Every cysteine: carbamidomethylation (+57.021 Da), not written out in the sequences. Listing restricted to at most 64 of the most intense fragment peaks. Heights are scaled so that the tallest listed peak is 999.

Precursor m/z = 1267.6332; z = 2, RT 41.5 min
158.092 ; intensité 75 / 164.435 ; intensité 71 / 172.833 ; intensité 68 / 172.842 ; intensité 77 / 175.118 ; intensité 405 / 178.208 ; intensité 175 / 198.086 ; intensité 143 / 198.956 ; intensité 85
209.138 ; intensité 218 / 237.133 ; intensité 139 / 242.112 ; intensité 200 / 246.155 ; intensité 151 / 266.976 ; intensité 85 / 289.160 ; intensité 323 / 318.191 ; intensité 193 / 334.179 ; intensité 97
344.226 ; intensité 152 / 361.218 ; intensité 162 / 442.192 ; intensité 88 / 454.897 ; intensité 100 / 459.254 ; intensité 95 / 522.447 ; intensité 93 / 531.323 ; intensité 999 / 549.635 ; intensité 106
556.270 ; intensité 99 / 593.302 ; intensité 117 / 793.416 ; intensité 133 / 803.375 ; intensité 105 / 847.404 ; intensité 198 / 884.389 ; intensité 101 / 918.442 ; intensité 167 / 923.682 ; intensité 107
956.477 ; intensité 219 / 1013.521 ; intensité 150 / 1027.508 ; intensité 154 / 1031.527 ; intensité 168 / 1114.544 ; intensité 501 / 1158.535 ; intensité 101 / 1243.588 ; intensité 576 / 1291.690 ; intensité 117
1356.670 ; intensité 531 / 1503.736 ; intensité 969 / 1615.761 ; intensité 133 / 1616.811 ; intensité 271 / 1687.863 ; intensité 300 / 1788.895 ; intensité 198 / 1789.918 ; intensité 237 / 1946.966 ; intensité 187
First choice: KSGVSEGTTAIFLESAYFDAVSVR
Conf.: near certain, 99%
Close rivals: n/a
Chemical formula: C113H176N28O38
Intensity explained: 65%
Bond coverage: 15 of 23
From protein: Phenylalanine--tRNA ligase beta subunit (pheT, A5FFM8)
Labelled peaks: [(175.118, "y1 +R"), (361.218, "y3 +SV"), (531.323, "y5 +AV"), (793.416, "y7 +FD"), (956.477, "y8 +Y"), (1027.508, "y9 +A"), (1114.544, "y10 +S"), (1243.588, "y11 +E"), (1356.670, "y12 +L"), (1503.736, "y13 +F"), (1616.811, "y14 +I"), (1687.863, "y15 +A"), (1788.895, "y16 +T"), (1946.966, "y18 +GT"), (459.254, "b5"), (847.404, "b9"), (918.442, "b10 +A"), (1031.527, "b11 +I"), (1291.690, "b13 +FL"), (158.092, "y1-NH3"), (1013.521, "b11-H2O")]

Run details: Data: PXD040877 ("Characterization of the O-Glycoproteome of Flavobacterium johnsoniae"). The sample was taken from Flavobacterium johnsoniae UW101. Sample details: strain: UW101; material: soluble fraction; extract: SDS-PAGE gel bands, trypsin digest. The proteins underwent trypsin digestion. The peptides were measured on Orbitrap Fusion Lumos.